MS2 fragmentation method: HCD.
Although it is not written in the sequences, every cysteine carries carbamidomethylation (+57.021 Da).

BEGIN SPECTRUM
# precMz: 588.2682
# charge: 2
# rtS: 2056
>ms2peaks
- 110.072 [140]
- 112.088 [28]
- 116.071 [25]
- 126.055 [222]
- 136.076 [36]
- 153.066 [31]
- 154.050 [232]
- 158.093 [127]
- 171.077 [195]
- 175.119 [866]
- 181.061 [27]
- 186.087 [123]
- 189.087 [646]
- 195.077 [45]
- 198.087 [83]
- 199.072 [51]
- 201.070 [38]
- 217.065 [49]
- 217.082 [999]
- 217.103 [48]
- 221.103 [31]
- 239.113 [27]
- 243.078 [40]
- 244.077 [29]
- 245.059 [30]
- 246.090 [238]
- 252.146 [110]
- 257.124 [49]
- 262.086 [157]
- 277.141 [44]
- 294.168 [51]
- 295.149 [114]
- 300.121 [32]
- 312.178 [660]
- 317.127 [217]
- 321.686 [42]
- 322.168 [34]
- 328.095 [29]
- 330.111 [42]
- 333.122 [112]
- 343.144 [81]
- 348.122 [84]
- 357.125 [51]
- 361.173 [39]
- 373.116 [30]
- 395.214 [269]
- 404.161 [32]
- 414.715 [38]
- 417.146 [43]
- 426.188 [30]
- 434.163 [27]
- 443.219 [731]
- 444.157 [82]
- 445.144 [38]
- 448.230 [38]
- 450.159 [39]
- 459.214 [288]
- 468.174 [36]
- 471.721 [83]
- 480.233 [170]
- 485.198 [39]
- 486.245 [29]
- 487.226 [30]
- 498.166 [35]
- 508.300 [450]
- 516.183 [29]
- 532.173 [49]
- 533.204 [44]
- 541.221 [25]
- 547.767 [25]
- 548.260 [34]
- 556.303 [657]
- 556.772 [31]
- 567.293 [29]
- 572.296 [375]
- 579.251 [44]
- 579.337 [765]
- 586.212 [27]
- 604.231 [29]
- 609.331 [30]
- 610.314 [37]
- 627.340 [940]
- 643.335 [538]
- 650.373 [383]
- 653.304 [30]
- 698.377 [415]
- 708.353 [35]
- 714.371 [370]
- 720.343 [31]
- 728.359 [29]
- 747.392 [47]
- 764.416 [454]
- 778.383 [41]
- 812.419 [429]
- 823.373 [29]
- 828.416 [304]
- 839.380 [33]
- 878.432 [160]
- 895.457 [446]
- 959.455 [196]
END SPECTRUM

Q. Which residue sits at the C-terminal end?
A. R (arginine).

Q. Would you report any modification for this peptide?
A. Yes. Present: oxidation on M8.

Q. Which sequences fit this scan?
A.
* SEMNAALM[Oxidation]HR 90%
* SEM[Oxidation]NAALMHR 5%
Positional isomers that this scan does not fully resolve.

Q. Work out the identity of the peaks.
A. 217.082 b2, 175.119 y1, 579.337 y5-CH4SO, 312.178 y2, 189.087 a2, 643.335 y5, 764.416 y7-CH4SO, 508.300 y4-CH4SO, 895.457 y8-CH4SO, 650.373 y6-CH4SO, 572.296 y4, 714.371 y6, 828.416 y7, 459.214 y3, 395.214 y3-CH4SO, 317.127 int MNA, 959.455 y8, 480.233 y8^2+, 110.072 imm H, 158.093 y1-NH3, 295.149 y2-NH3, 348.122 b3, 471.721 y8-NH3^2+, 444.157 b4-H2O, 199.072 b2-H2O, 294.168 y2-H2O, 257.124 int NAA, 533.204 b5, 330.111 b3-H2O, 414.715 y7^2+, 445.144 b4-NH3, 448.230 y8-CH4SO^2+, 322.168 y5^2+, 112.088 imm R-NH3

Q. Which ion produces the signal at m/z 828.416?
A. m/z 828.416 represents y7, namely the last 7 residues (NAALMHR), charge 1+.

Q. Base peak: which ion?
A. You are looking at b2 at m/z 217.082, which corresponds to the first 2 residues (SE), charge 1+.

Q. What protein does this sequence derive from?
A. GRB2-related adapter protein 2 (GRAP2, O75791), residues 250 to 259.